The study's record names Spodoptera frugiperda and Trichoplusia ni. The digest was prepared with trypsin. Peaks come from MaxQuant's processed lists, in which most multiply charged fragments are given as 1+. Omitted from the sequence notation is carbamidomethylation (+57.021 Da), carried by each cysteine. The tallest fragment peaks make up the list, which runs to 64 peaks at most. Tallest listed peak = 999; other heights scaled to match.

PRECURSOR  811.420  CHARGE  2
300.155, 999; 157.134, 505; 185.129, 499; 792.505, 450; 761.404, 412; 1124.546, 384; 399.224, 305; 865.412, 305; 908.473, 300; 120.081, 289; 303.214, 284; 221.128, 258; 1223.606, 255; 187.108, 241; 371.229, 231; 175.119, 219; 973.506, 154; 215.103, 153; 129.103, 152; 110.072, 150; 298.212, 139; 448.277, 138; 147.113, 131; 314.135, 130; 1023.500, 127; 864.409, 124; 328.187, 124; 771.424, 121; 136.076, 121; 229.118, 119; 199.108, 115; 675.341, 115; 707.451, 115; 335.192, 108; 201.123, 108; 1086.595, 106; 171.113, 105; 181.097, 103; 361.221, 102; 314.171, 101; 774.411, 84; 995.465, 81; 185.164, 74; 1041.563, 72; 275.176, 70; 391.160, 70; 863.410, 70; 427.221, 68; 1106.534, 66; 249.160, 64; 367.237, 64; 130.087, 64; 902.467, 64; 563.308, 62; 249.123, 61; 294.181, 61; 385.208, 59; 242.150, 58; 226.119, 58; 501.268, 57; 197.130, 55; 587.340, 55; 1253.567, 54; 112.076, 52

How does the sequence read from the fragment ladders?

Neutral precursor mass: 1620.825 Da, from m/z 811.420 at charge 2+.

y ions in order from the C-terminus, measured from water plus a proton (19.018):
y1 147.113: +128.095 = K
y3 335.192: +188.079 = possibly G + M, or S + T
y4 448.277: +113.085 = L/I
y5 563.308: +115.031 = D
y7 761.404: +198.096 = possibly P + T
y8 908.473: +147.069 = F
y9 1023.500: +115.027 = D
y10 1124.546: +101.046 = T
y11 1223.606: +99.060 = V
From: last y ion; to: whole peptide (MH+); difference: 398.23 = an unread stretch

b-ion ladder, read starting at the N-terminus, from a single proton (1.007):
b2 185.129: +184.122 = possibly A + L/I
b3 300.155: +115.026 = D
b4 399.224: +99.069 = V

So far the sequence reads [gap 184.122]DVVTDF[gap 198.096]DL[gap 188.079]K, with masses in place of the unread parts. L stands for leucine or isoleucine, which have the same mass.

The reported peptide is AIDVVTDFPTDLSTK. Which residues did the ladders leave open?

- AI: calculated 184.121, observed 184.122
- PT: calculated 198.100, observed 198.096
- ST: calculated 188.080, observed 188.079
Its calculated mass is 1620.825 Da, and the precursor gives 1620.825.

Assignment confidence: confident, 99%
Ion assignments:
m/z 120.081: F immonium
m/z 129.103: y1-H2O+
m/z 130.087: y1-NH3+
m/z 147.113: y1+
m/z 157.134: a2+
m/z 171.113: int PT-CO
m/z 181.097: int PT-H2O
m/z 185.129: b2+
m/z 187.108: int DV-CO
m/z 199.108: int PT
m/z 201.123: int VT
m/z 215.103: int DV
m/z 229.118: int ID
m/z 300.155: b3+
m/z 314.135: int PTD
m/z 314.171: int DVV
m/z 328.187: int IDV
m/z 335.192: y3+
m/z 371.229: a4+
m/z 399.224: b4+
m/z 427.221: int PTDL
m/z 448.277: y4+
m/z 563.308: y5+
m/z 761.404: y7+
m/z 908.473: y8+
m/z 1023.500: y9+
m/z 1106.534: y10-H2O+
m/z 1124.546: y10+
m/z 1223.606: y11+